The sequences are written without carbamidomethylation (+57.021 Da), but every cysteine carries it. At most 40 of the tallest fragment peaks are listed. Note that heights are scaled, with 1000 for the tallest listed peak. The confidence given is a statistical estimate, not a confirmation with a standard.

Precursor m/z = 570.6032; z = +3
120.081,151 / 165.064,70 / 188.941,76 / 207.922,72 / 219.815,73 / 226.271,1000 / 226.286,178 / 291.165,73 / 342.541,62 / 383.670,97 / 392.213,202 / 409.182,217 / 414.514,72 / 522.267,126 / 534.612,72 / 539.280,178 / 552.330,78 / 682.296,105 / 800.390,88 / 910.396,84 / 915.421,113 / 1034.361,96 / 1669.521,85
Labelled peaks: {"immonium F": 120.081, "y3": 291.165, "y4": 392.213, "b4": 409.182, "b5": 522.267, "y5": 539.280, "b6": 682.296, "y7": 800.390, "y8": 915.421}
Peptide candidates:
  GDHVICLDNFFTGSK (prob. 99%)
Formula: C75H112N20O24S
Theoretical neutral mass: 1708.7879 Da
Mass error: -0.1 ppm
Explained intensity: 37%
Cleavages seen: 8 of 14
Species: Chlamydomonas reinhardtii
Observed mass: 1708.788 Da
Order taken from the database: G1-V4, N9-F10, G13-K15

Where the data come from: Organisms in this study: Synechocystis sp. PCC 6803 and Chlamydomonas reinhardtii. Conditions of this sample: extract: co-immunoprecipitation eluate, in-gel trypsin digest. Digestion protease: trypsin. MS2 fragmentation method: HCD.